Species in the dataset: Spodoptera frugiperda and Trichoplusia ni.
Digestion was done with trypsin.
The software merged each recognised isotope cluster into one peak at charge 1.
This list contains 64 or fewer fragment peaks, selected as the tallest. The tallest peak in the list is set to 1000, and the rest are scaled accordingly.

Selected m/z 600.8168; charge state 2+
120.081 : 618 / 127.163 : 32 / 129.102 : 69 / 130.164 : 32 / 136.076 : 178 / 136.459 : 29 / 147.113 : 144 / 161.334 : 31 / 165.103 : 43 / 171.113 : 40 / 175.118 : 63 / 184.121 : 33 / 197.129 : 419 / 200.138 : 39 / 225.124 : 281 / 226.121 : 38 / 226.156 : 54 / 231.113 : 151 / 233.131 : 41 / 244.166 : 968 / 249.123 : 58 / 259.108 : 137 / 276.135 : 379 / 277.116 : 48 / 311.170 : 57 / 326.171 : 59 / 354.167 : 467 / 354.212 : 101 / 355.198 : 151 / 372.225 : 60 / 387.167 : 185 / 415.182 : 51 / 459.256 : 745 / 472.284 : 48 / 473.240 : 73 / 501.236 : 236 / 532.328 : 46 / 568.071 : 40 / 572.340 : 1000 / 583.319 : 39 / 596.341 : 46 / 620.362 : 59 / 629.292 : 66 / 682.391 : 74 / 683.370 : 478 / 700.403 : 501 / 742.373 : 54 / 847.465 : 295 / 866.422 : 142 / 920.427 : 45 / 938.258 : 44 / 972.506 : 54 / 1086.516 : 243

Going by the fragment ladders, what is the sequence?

Converting the precursor at m/z 600.8168 (2+) to neutral mass gives 1199.619 Da.

y ions read from the C-terminal end; the starting point is water plus a proton (19.018):
y1 147.113: +128.095 = K
y2 244.166: +97.053 = P
y3 372.225: +128.059 = Q
y4 459.256: +87.031 = S
y5 572.340: +113.084 = L/I
y6 700.403: +128.063 = Q
y7 847.465: +147.062 = F
Subtract the last y ion from the whole peptide (MH+): 353.16 = a gap (residues unknown)

b ladder, read from the N-terminal end, beginning with a proton (1.007):
b(n) 225.124: +224.117 = a gap (residues unknown)
b(n) 354.167: +129.043 = E
b(n) 501.236: +147.069 = F
b(n) 629.292: +128.056 = Q
b(n) 742.373: +113.081 = L/I

Sequence with mass gaps: (224.117 Da)EFQLSQPK. Any L could be I.

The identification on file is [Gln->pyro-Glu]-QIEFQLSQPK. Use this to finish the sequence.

224.117 Da is [Gln->pyro-Glu]-QI, whose residues add up to 224.116.
The peptide's calculated mass is 1199.619 Da.

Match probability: 0.99
Annotation:
120.081: imm F
129.102: y1-H2O
147.113: y1
197.129: a2
225.124: b2
226.121: internal-QP
226.156: y2-H2O
244.166: y2
249.123: internal-EF-CO
259.108: internal-EF-H2O
276.135: internal-FQ
277.116: internal-EF
326.171: a3
354.167: b3
354.212: y3-H2O
355.198: y3-NH3
372.225: y3
459.256: y4
473.240: a4
501.236: b4
572.340: y5
629.292: b5
682.391: y6-H2O
683.370: y6-NH3
700.403: y6
742.373: b6
847.465: y7